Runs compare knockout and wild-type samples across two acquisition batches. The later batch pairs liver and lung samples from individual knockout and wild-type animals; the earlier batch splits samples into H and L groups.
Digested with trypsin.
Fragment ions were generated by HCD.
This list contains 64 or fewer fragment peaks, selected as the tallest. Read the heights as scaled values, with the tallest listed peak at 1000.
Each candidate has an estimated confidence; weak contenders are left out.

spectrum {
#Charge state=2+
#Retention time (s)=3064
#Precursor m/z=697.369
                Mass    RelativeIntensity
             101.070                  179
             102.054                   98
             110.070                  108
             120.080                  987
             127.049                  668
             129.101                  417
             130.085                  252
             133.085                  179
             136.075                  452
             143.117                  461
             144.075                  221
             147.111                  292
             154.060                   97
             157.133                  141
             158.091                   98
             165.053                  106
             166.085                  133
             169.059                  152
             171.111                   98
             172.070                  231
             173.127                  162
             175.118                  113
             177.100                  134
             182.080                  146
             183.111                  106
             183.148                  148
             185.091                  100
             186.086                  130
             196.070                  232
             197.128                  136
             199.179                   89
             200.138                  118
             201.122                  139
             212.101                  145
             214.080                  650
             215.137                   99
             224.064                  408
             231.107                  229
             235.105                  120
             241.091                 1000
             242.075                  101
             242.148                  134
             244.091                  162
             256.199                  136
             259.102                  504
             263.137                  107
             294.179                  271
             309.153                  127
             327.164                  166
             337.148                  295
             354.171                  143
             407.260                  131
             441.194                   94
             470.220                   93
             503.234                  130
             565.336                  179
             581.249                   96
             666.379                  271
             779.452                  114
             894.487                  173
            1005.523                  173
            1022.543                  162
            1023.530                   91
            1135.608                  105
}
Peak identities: 147.111 is y1, 294.179 is y2, 407.260 is y3, 565.336 is y5, 666.379 is y6, 779.452 is y7, 894.487 is y8, 1022.543 is y9, 172.070 is b1, 259.102 is b2, 129.101 is y1-H2O, 130.085 is y1-NH3, 1005.523 is y9-NH3, 241.091 is b2-H2O, 242.075 is b2-NH3, 354.171 is b3-H2O, 144.075 is a1, 231.107 is a2, 101.070 is imm(Q), 120.080 is imm(F)
First choice: [+57.0215]-NSIQDITSALFK, 85%
PTMs: carbamidomethylation on the N-terminus
Theoretical neutral mass: 1392.7249 Da
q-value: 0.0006
Order not shown by the fragments: S8-A9